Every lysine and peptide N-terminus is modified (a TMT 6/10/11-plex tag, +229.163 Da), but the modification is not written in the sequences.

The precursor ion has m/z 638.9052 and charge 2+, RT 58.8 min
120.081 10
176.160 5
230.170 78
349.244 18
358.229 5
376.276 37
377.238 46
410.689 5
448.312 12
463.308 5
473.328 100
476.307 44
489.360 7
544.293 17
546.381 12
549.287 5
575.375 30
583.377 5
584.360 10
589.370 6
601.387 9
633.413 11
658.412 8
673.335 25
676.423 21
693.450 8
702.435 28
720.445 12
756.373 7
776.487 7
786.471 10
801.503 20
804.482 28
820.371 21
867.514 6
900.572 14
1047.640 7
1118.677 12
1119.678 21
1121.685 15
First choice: FVVTQPK
Confidence in the match: 0.99
Chemical formula: C55[13C]8H103N11[15N]2O14; Monoisotopic mass: 1275.7957 Da; Share of listed intensity explained: 72%; Backbone bonds with an ion: 6 of 6; Precursor neutral mass: 1275.796 Da
Interpreted peaks: 120.08 is immonium F; 230.17 is intact tag; 349.24 is a(1); 376.28 is y(1); 377.24 is b(1); 448.31 is a(2); 473.33 is y(2); 476.31 is b(2); 575.38 is b(3); 583.38 is y(3)-H2O; 584.36 is y(3)-NH3; 601.39 is y(3); 658.41 is b(4)-H2O; 676.42 is b(4); 702.44 is y(4); 776.49 is a(5); 786.47 is b(5)-H2O; 801.50 is y(5); 804.48 is b(5); 900.57 is y(6)

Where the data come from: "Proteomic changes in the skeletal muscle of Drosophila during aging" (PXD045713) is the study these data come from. Species sampled: Drosophila melanogaster. The protein sample was treated with trypsin for digestion. The instrument in this experiment was Orbitrap Fusion; ions were fragmented by HCD.